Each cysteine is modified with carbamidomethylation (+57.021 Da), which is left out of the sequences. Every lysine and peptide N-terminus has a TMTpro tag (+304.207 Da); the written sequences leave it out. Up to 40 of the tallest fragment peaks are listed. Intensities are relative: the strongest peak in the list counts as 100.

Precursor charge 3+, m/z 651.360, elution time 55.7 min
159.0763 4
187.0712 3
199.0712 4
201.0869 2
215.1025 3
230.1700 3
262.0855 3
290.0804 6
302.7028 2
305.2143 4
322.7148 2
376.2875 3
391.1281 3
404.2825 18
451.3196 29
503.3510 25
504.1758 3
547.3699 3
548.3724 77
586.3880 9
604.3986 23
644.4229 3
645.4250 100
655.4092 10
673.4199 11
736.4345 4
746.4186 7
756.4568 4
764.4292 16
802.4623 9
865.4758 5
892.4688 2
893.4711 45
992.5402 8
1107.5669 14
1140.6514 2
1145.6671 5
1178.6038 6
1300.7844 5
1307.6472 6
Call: VVTCEVDAEPPK
Confidence: 0.99
Mods: only the fixed ones
Chemical formula: C73[13C]14H144N16[15N]4O27S
Calculated monoisotopic mass: 1951.0582 Da
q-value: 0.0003
Matched peaks: int(DA-CO) (159.0763), int(DA) (187.0712), int(AE) (201.0869), int(VD) (215.1025), int(TC) (262.0855), int(CE) (290.0804), cleaved tag (305.2143), a1 (376.2875), int(TCE) (391.1281), b1 (404.2825), y1 (451.3196), b2 (503.3510), int(CEVD) (504.1758), y2 (548.3724), b3-H2O (586.3880), b3 (604.3986), y3 (645.4250), a4 (736.4345), b4-H2O (746.4186), y4-H2O (756.4568), b4 (764.4292), a5 (865.4758), b5 (893.4711), b6 (992.5402), b7 (1107.5669), b8 (1178.6038), b9 (1307.6472)

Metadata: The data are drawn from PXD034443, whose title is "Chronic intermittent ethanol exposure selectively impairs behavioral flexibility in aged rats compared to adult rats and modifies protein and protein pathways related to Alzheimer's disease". Biological source: Rattus norvegicus. Cleaved with trypsin. Instrument | Q Exactive HF.